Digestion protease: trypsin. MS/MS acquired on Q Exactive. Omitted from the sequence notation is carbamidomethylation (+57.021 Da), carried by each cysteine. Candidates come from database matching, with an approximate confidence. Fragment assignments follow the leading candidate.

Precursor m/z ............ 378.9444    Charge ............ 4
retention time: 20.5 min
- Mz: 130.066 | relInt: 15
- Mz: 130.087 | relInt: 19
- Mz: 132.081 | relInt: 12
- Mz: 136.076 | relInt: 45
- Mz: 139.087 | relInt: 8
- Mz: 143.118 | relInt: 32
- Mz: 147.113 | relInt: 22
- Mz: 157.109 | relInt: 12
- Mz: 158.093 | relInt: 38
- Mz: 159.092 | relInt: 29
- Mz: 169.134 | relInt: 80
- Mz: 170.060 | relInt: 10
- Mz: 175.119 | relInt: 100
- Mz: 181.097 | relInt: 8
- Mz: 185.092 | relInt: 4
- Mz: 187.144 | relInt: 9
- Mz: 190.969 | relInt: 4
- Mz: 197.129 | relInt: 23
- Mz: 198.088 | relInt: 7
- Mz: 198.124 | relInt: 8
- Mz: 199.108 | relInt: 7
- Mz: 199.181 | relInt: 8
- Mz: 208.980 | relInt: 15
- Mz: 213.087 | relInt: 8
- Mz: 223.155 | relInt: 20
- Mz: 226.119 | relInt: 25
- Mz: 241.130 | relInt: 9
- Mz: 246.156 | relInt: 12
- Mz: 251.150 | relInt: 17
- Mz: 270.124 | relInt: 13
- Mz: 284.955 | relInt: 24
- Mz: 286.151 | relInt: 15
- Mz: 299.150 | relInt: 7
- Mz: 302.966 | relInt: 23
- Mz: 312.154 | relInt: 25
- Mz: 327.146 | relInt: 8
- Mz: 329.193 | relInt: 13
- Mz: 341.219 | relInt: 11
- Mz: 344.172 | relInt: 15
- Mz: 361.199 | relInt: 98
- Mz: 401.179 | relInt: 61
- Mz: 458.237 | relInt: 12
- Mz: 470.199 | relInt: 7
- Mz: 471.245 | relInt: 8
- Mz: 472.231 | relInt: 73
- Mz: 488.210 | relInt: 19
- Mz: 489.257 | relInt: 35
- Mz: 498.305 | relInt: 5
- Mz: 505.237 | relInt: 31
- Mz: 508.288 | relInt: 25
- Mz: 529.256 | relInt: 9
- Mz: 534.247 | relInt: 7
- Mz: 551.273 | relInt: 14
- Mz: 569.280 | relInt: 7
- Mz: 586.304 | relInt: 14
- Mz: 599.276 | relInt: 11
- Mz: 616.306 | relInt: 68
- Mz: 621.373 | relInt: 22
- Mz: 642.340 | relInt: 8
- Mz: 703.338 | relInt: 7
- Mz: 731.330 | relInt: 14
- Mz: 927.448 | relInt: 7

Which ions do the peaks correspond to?
mz,ion
157.109,y1-H2O
158.093,y1-NH3
159.092,immonium W
169.134,int(PV-CO)
175.119,y1
185.092,int(DP-CO)
197.129,int(PV)
198.124,int(PQ-CO)
213.087,int(DP)
226.119,int(PQ)
286.151,b2
312.154,int(PVD)
344.172,y2-NH3
361.199,y2
401.179,b3
470.199,b4-H2O
471.245,y3-H2O
472.231,y3-NH3
488.210,b4
489.257,y3
569.280,y4-NH3
586.304,y4
599.276,b5-NH3
616.306,b5
927.448,b8

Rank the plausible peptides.
REDSKPVDPQWR [99%]

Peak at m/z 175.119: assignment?
That's y1 at m/z 175.119, in other words the last residue (R), charge 1+.

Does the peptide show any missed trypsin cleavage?
Count: 1. Location: after R1.

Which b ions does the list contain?
b2, b3, b4, b5 and b8.

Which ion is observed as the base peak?
Assignment for m/z 175.119: y1, i.e. the last residue (R), charge 1+.